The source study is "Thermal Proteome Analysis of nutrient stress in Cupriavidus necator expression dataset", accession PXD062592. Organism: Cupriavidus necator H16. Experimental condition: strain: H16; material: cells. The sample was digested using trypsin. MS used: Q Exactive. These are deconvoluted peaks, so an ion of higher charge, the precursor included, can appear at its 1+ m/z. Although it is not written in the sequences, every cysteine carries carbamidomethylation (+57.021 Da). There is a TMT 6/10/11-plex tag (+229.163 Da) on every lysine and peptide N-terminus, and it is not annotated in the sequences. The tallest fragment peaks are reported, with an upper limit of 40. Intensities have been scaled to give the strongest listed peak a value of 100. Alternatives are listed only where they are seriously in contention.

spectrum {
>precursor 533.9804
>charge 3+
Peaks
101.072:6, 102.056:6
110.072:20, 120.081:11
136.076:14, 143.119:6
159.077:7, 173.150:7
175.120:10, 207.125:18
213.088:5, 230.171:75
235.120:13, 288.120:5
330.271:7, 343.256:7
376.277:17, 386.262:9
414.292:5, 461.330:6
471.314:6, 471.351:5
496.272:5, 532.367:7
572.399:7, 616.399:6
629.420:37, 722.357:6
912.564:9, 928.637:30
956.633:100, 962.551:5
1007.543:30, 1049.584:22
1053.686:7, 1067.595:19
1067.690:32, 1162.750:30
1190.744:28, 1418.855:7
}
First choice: IAGQKPHIDY (very strong, 98%)
Monoisotopic mass: 1598.9186 Da | Source protein: Dihydrolipoyl dehydrogenase (odhL, P52992) | Residues: 343-352 | Organism: Cupriavidus necator | Observed mass: 1598.919 Da | Residues the ladder does not order: Q4-K5, I8-D9
Assignments:
ion	m/z
immonium Q	101.072
immonium H	110.072
immonium Y	136.076
intact tag	230.171
b1	343.256
b2	414.292
b3	471.314
a5	928.637
b5	956.633
b6	1053.686
a7	1162.750
b7	1190.744
b9	1418.855